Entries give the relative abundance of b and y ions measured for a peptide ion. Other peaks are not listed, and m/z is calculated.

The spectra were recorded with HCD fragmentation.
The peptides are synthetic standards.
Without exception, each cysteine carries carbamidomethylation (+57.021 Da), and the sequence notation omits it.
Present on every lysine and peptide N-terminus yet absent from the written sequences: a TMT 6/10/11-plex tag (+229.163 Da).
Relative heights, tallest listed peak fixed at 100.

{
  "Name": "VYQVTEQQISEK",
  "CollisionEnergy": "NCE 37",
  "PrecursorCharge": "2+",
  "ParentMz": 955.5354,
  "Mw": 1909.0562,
  "data": [[329.239, 81, "b1"], [376.276, 53, "y1"], [492.302, 51, "b2"], [505.318, 22, "y2"], [592.350, 86, "y3"], [620.361, 100, "b3"], [705.434, 35, "y4"], [719.429, 43, "b4"], [820.477, 24, "b5"], [833.493, 20, "y5"], [949.519, 28, "b6"], [961.552, 19, "y6"], [1077.578, 24, "b7"], [1090.594, 16, "y7"], [1191.642, 32, "y8"], [1205.636, 27, "b8"], [1290.710, 18, "y9"], [1318.720, 11, "b9"], [1405.752, 4, "b10"], [1418.769, 8, "y10"], [1534.795, 2, "b11"], [1581.832, 13, "y11"]]
}

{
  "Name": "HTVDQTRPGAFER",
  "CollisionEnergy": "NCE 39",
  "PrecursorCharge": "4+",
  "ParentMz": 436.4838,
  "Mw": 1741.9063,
  "data": [[175.119, 59, "y1"], [184.118, 50, "b1++"], [226.119, 15, "y3++"], [234.642, 14, "b2++"], [304.162, 7, "y2"], [338.674, 11, "y6++"], [341.690, 4, "b4++"], [367.229, 100, "b1"], [416.725, 4, "y7++"], [451.230, 6, "y3"], [467.249, 9, "y8++"], [468.277, 32, "b2"], [522.267, 12, "y4"], [531.278, 32, "y9++"], [567.345, 2, "b3"], [579.289, 20, "y5"], [588.791, 32, "y10++"], [611.331, 4, "b9++"], [638.326, 9, "y11++"], [676.341, 84, "y6"], [682.372, 4, "b4"], [688.849, 1, "y12++"]]
}

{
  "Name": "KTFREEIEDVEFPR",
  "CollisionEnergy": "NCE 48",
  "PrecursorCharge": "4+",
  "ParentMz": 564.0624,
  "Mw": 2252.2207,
  "data": [[175.119, 100, "y1"], [210.124, 5, "y3++"], [272.172, 74, "y2"], [294.218, 11, "b1++"], [331.220, 15, "b4+++"], [344.742, 23, "b2++"], [374.234, 8, "b5+++"], [417.248, 31, "b6+++"], [418.276, 18, "b3++"], [419.240, 71, "y3"], [454.943, 5, "b7+++"], [496.326, 5, "b4++"], [497.957, 16, "b8+++"], [536.300, 76, "b9+++"], [548.283, 45, "y4"], [560.848, 5, "b5++"], [587.428, 6, "b1"], [625.369, 24, "b6++"], [647.351, 71, "y5"], [681.911, 5, "b7++"], [746.432, 11, "b8++"], [762.378, 24, "y6"], [803.946, 56, "b9++"], [891.421, 18, "y7"], [1004.505, 6, "y8"]]
}

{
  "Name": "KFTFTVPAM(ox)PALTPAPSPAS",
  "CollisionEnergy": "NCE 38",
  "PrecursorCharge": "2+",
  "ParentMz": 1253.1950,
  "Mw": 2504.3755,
  "data": [[177.087, 2, "y2"], [274.140, 100, "y3"], [361.172, 15, "y4"], [458.225, 48, "y5"], [529.262, 8, "y6"], [587.428, 23, "b1"], [626.314, 25, "y7"], [727.362, 8, "y8"], [734.497, 11, "b2"], [833.476, 5, "b11++"], [835.544, 12, "b3"], [982.613, 25, "b4"], [1083.660, 60, "b5"], [1182.729, 80, "b6"], [1279.781, 2, "b7"], [1350.819, 16, "b8"], [1497.854, 6, "b9"]]
}

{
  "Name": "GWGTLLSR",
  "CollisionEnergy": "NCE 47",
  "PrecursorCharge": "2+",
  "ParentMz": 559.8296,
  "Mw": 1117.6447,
  "data": [[175.119, 100, "y1"], [262.151, 18, "y2"], [287.192, 39, "b1"], [375.235, 10, "y3"], [473.271, 22, "b2"], [488.319, 8, "y4"], [530.292, 47, "b3"], [589.367, 2, "y5"], [631.340, 97, "b4"], [646.388, 11, "y6"], [744.424, 29, "b5"], [832.468, 4, "y7"], [857.508, 3, "b6"]]
}

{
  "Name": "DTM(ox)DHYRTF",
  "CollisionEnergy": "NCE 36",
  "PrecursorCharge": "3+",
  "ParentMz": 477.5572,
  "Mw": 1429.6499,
  "data": [[166.086, 10, "y1"], [267.134, 5, "y2"], [345.197, 29, "b1"], [362.182, 30, "y5++"], [419.696, 6, "y6++"], [423.235, 18, "y3"], [446.245, 43, "b2"], [586.298, 100, "y4"], [593.280, 6, "b3"], [708.307, 14, "b4"], [723.357, 32, "y5"], [838.384, 16, "y6"]]
}

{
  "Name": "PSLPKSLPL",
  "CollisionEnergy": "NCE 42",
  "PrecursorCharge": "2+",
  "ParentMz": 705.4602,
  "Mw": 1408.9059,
  "data": [[132.102, 2, "y1"], [229.155, 50, "y2"], [327.223, 4, "b1"], [342.239, 2, "y3"], [414.255, 94, "b2"], [491.328, 33, "b5++"], [527.339, 97, "b3"], [534.845, 100, "b6++"], [542.352, 30, "y8++"], [591.387, 46, "b7++"], [624.392, 5, "b4"], [639.913, 3, "b8++"], [786.529, 3, "y5"], [883.581, 54, "y6"], [981.650, 6, "b5"], [996.665, 23, "y7"], [1068.682, 5, "b6"], [1181.766, 4, "b7"]]
}

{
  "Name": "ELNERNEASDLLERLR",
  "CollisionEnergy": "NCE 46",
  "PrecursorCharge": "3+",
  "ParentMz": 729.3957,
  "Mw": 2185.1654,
  "data": [[175.119, 100, "y1"], [222.656, 6, "y3++"], [288.203, 34, "y2"], [359.213, 69, "b1"], [400.261, 17, "y6++"], [436.245, 11, "b5++"], [444.304, 21, "y3"], [472.297, 40, "b2"], [493.267, 2, "b6++"], [536.809, 2, "y9++"], [557.788, 12, "b7++"], [586.340, 44, "b3"], [593.307, 7, "b8++"], [636.823, 5, "b9++"], [658.352, 14, "y11++"], [694.336, 84, "b10++"], [715.382, 31, "b4"], [750.878, 9, "b11++"], [799.515, 9, "y6"], [807.420, 3, "b12++"], [985.526, 5, "b6"]]
}

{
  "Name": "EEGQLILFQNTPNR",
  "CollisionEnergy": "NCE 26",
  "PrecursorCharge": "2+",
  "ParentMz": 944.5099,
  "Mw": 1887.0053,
  "data": [[175.119, 25, "y1"], [289.162, 2, "y2"], [359.213, 66, "b1"], [386.215, 45, "y3"], [487.262, 24, "y4"], [488.255, 82, "b2"], [545.277, 21, "b3"], [601.305, 20, "y5"], [673.335, 51, "b4"], [729.364, 32, "y6"], [786.419, 74, "b5"], [876.432, 55, "y7"], [899.504, 100, "b6"], [989.516, 75, "y8"], [1012.588, 66, "b7"], [1102.600, 41, "y9"], [1159.656, 28, "b8"], [1215.684, 27, "y10"], [1287.715, 15, "b9"], [1343.743, 9, "y11"], [1400.765, 46, "y12"], [1401.758, 31, "b10"], [1502.805, 21, "b11"], [1529.807, 26, "y13"]]
}

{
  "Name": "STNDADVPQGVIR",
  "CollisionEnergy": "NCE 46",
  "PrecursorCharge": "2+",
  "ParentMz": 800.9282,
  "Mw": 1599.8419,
  "data": [[175.119, 63, "y1"], [288.203, 10, "y2"], [317.202, 29, "b1"], [335.206, 2, "y6++"], [387.271, 3, "y3"], [418.250, 11, "b2"], [444.293, 11, "y4"], [532.293, 12, "b3"], [572.352, 3, "y5"], [647.320, 54, "b4"], [669.404, 26, "y6"], [718.357, 11, "b5"], [768.473, 57, "y7"], [833.384, 100, "b6"], [883.500, 3, "y8"], [932.452, 10, "b7"], [954.537, 10, "y9"]]
}

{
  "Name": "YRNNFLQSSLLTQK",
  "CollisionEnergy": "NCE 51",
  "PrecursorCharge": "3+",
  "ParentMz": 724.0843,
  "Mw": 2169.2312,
  "data": [[275.171, 14, "b2++"], [332.192, 16, "b3++"], [376.276, 100, "y1"], [389.214, 37, "b4++"], [393.234, 33, "b1"], [462.748, 29, "b5++"], [504.334, 29, "y2"], [519.290, 13, "b6++"], [549.335, 8, "b2"], [567.340, 6, "y8++"], [583.319, 13, "b7++"], [605.382, 24, "y3"], [663.378, 10, "b3"], [718.466, 5, "y4"], [777.421, 18, "b4"], [924.489, 13, "b5"], [1037.573, 7, "b6"]]
}

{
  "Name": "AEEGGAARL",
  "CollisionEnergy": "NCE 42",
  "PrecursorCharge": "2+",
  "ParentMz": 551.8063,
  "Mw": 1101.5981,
  "data": [[132.102, 5, "y1"], [288.203, 6, "y2"], [301.207, 32, "b1"], [359.240, 5, "y3"], [430.250, 35, "b2"], [486.259, 19, "b8++"], [487.299, 2, "y5"], [544.320, 45, "y6"], [559.292, 27, "b3"], [616.314, 18, "b4"], [673.335, 100, "b5"], [744.373, 82, "b6"], [802.405, 16, "y8"], [815.410, 34, "b7"]]
}

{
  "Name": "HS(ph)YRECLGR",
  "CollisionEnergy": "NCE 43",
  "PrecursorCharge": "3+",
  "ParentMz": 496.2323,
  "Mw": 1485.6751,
  "data": [[175.119, 100, "y1"], [184.118, 21, "b1++"], [232.140, 47, "y2"], [253.131, 3, "y4++"], [345.224, 47, "y3"], [367.229, 27, "b1"], [395.703, 12, "y6++"], [477.235, 54, "y7++"], [505.255, 82, "y4"], [634.298, 83, "y5"]]
}